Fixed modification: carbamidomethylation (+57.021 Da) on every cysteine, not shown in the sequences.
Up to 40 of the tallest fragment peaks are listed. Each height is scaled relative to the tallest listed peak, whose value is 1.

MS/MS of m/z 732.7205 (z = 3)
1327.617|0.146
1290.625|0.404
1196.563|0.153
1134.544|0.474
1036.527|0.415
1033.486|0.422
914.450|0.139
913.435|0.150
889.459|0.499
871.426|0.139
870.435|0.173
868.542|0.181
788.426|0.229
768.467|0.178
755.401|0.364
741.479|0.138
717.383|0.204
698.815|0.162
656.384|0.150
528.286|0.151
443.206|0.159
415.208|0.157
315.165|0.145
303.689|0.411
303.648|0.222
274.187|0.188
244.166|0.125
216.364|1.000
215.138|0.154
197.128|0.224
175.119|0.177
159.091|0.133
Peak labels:
y1: 175.119
y2: 274.187
y6: 717.383
y7: 788.426
y8: 889.459
y9: 1036.527
b4: 443.206
y14-H2O²⁺: 755.401
a4: 415.208
internal GEK: 315.165
Plausible peptides:
- AAYHLLGLGTYFTAGEKEVR (90%)
Molecular formula: C101H154N26O29; Precursor mass error: +1.0 ppm; Share of listed intensity explained: 32%; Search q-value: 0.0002; Source protein: Ribosome-binding ATPase YchF (ychF, A0AAX1K1Y5); Location: 280-299; Organism: Streptococcus mutans; Measured neutral mass: 2195.140 Da; Order not fixed by the main ion series: A1-H4, L5-Y11, G15-E18

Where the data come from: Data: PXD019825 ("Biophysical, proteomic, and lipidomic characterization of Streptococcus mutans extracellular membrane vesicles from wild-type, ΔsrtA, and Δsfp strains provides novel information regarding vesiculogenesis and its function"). Species: Streptococcus mutans serotype C. Proteolytic enzyme: trypsin. Instrument of acquisition: Q Exactive HF.